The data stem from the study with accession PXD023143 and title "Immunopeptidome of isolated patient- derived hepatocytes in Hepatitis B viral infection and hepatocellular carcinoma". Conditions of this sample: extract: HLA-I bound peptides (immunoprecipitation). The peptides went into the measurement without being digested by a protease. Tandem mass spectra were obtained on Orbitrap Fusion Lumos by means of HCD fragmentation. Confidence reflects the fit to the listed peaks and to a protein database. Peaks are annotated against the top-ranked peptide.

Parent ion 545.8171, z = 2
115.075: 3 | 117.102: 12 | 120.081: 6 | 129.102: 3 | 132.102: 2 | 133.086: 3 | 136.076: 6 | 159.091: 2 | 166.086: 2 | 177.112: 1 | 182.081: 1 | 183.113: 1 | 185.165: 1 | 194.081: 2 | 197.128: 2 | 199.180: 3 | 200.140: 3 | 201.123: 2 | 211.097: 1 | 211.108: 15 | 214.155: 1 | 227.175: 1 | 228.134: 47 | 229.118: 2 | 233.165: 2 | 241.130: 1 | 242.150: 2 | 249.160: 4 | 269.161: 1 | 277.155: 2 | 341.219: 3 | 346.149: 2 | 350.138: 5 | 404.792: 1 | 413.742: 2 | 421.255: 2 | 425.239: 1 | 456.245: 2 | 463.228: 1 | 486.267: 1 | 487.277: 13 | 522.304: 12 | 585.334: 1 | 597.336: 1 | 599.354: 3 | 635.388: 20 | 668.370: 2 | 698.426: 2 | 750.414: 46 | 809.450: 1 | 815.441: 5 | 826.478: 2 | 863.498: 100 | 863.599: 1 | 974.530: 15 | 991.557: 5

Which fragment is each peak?
120.081: imm F, 166.086: y1, 200.140: a2, 201.123: int. ID-CO, 211.108: b2-NH3, 214.155: int. QI-CO, 228.134: b2, 229.118: int. ID, 242.150: int. QI, 341.219: b3, 413.742: b7++, 421.255: y3, 456.245: b4, 486.267: int. DITR, 487.277: y8-H2O++, 522.304: y4, 635.388: y5, 750.414: y6, 809.450: b7-NH3, 826.478: b7, 863.498: y7, 974.530: y8-NH3, 991.557: y8

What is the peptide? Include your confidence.
VQIDITRVF
Probability correct: 0.99

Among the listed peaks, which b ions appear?
b2, b3, b4 and b7.

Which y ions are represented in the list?
y1, y3, y4, y5, y6, y7 and y8.